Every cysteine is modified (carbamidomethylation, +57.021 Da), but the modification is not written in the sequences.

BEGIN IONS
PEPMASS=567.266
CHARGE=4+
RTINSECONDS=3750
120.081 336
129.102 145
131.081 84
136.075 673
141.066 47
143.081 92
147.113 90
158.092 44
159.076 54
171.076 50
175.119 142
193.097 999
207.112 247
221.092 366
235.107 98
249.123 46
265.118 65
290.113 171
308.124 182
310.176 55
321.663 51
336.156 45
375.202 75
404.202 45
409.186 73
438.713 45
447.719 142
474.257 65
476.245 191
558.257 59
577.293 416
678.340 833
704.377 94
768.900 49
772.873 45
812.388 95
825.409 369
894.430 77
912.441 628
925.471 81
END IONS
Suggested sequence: LLCM[Oxidation]CPVDFHGIFQLDER (prob. 0.45); GTESAFEGEYTHHKDPGIYK (prob. 0.15)
More than one sequence is compatible with the scan.
Precursor neutral mass: 2265.035 Da
Ions assigned, taking the likeliest candidate:
- 175.119: y1
- 404.202: y6^2
- 158.092: y1-NH3
- 321.663: y5-H2O^2
- 120.081: imm F
Probably co-isolated: GYSFTTTAER (2+), giving b2 221.092, b3 308.124, y4 476.245, y5 577.293, y6 678.340, y7 825.409, y8 912.441

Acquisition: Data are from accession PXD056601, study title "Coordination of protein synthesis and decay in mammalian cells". The biological source of the sample is Mus musculus. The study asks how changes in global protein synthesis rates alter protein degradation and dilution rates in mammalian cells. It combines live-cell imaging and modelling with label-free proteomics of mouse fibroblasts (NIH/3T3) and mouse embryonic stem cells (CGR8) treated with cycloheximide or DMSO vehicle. The protease used was trypsin. Precursors were fragmented using HCD; instrument: Orbitrap Exploris 480.